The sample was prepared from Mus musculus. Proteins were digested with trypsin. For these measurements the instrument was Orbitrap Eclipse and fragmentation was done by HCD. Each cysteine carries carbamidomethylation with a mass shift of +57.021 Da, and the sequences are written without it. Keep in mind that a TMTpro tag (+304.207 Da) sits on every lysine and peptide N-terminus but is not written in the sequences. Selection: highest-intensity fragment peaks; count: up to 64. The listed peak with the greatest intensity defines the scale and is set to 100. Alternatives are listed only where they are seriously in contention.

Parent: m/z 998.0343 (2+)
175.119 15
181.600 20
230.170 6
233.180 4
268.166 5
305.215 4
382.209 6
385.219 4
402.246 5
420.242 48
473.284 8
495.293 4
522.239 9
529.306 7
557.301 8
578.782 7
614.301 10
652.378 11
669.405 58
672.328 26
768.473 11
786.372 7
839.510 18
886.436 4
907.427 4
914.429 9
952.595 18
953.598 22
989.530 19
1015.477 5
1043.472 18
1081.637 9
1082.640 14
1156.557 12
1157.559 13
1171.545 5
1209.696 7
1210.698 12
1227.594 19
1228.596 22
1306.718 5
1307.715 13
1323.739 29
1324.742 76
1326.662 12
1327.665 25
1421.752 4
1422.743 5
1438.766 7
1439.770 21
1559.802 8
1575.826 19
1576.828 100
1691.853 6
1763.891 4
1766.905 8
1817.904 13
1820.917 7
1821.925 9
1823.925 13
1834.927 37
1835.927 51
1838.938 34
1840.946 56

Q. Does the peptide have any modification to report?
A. None to report.

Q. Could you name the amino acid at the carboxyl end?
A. Arginine, R.

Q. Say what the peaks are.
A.
y1+ +R 175.119
y3+ +NL 402.246
y4+ +A 473.284
y6+ +PV 669.405
y7+ +V 768.473
y8+ +A 839.510
y9+ +I 952.595
y10+ +E 1081.637
y11+ +Q 1209.696
y12+ +N 1323.739
y13+ +D 1438.766
y14+ +H 1575.826
b1+ +D 420.242
b2+ +H 557.301
b3+ +D 672.328
b4+ +N 786.372
b5+ +Q 914.429
b6+ +E 1043.472
b7+ +I 1156.557
b7++ 578.782
b8+ +A 1227.594
b8++ 614.301
b9+ +V 1326.662
y3-NH3+ 385.219
y6-NH3+ 652.378
y12-NH3+ 1306.718
y13-NH3+ 1421.752
a2+ 529.306
a5+ 886.436
a6+ 1015.477
internal AVP 268.166
internal PVAN 382.209
internal PVANL 495.293
tag ion 305.215
b7+ isotope 1157.559
b8+ isotope 1228.596
y13-NH3+ isotope 1422.743

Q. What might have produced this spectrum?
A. DHDNQEIAVPVANLR (confidence 99%)